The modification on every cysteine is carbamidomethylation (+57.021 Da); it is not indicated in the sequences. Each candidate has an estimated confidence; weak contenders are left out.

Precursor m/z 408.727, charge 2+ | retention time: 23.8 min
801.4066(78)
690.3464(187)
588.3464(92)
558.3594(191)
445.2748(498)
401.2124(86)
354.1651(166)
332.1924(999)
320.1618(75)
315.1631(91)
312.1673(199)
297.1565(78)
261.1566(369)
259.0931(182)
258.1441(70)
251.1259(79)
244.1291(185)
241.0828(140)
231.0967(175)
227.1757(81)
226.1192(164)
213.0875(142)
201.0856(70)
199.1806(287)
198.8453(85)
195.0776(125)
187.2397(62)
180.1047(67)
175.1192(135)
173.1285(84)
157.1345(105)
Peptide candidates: {"EELIANK": 0.99}
Formula: C35H61N9O13
Calculated mass: 815.4389 Da
Explained intensity: 63%
Bonds covered: 4 of 6
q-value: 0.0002
Neutral mass: 815.439 Da
Stretches of unproven order: N6-K7
Fragment matches: 199.18 internal-LI-CO, 227.18 internal-LI, 231.10 a_2, 241.08 b_2-H2O, 244.13 y_2-NH3, 259.09 b_2, 261.16 y_2, 315.16 y_3-NH3, 332.19 y_3, 354.17 b_3-H2O, 445.27 y_4, 558.36 y_5

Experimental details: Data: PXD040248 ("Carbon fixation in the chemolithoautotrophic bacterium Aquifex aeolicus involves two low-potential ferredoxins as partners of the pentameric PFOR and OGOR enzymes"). In terms of species, the sample is from Aquifex aeolicus. Sample details: strain: VF5; material: cells; medium: SME mineral medium with H2/CO2 and thiosulfate; time: late exponential phase; extract: soluble fraction. The digestion used trypsin. Spectra were recorded on Q Exactive using HCD fragmentation.